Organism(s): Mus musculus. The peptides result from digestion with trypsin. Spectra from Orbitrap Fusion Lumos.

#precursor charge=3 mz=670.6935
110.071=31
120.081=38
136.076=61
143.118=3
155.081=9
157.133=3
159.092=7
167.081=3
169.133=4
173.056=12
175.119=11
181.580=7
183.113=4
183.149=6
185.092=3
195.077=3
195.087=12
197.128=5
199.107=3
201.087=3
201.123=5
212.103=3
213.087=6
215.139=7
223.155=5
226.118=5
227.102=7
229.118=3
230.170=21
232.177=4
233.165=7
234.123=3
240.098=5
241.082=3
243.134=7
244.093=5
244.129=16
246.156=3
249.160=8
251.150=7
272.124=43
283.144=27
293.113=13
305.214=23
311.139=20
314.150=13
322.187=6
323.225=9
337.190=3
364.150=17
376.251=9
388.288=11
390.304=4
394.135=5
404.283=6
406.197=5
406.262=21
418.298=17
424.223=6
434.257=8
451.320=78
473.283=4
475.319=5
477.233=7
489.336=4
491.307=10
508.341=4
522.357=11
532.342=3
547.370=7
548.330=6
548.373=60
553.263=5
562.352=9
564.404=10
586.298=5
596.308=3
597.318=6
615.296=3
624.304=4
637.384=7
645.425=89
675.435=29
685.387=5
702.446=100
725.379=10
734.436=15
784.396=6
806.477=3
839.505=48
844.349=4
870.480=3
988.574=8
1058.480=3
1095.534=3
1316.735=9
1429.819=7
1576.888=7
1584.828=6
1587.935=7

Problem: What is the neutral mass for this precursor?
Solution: First m/z − 1.00728, then × 3: 2009.059 Da.

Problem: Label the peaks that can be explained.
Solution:
mz,ion
451.320,y(1) +K(tmtpro)
548.373,y(2) +P
645.425,y(3) +P
702.446,y(4) +G
839.505,y(5) +H
173.056,b(2) +DG
272.124,b(3) +V
1058.480,b(9)
244.129,a(3)
155.081,internal-GP
195.087,internal-HG
201.087,internal-EA
223.155,internal-LH-CO
251.150,internal-LH
283.144,internal-YF-CO
293.113,internal-YE
311.139,internal-YF
322.187,internal-ALH
364.150,internal-YEA
406.197,internal-LYE
424.223,internal-YFL
477.233,internal-LYEA
553.263,internal-FLYE
110.071,immonium H
120.081,immonium F
136.076,immonium Y
305.214,intact tag

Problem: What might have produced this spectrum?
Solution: DGVYFLYEALHGPPK(tmtpro)
Conf.: secure, 99%

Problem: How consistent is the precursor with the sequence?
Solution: Error +0.2 ppm vs. calculated m/z 670.6934.

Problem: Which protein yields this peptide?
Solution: Adenylosuccinate synthetase isozyme 2 (Adss2, P46664), residues 233 to 247.

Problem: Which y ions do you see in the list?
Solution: y1, y2, y3, y4 and y5.

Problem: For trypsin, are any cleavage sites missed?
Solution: No.